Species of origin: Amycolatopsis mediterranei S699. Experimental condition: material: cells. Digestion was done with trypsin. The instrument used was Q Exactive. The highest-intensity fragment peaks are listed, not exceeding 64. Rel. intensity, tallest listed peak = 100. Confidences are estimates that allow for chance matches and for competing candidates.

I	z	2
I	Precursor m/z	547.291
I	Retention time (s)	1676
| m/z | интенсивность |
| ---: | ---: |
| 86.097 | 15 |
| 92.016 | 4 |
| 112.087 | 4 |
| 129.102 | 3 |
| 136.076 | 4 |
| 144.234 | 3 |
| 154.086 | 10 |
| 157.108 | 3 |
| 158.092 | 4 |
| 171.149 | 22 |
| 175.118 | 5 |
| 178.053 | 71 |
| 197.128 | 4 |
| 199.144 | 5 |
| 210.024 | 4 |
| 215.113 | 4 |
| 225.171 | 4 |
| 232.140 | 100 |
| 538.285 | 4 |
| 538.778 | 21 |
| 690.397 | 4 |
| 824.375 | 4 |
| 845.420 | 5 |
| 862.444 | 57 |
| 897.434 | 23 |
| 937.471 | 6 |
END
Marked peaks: immonium L/I at 86.097, immonium R-NH3 at 112.087, immonium Y at 136.076, y(1)-H2O at 157.108, y(1)-NH3 at 158.092, y(1) at 175.118, y(2)-NH3 at 215.113, y(2) at 232.140, p-H2O^2+ at 538.285, p-NH3^2+ at 538.778, b(6) at 690.397, y(8) at 824.375, b(8)-NH3 at 845.420, b(8) at 862.444, y(9) at 937.471
Matches:
  RLSYAVGDGR, 99%
Mods: none; Chemical formula: C46H76N16O15; Cleavages seen: 5 of 9; Observed mass: 1092.567 Da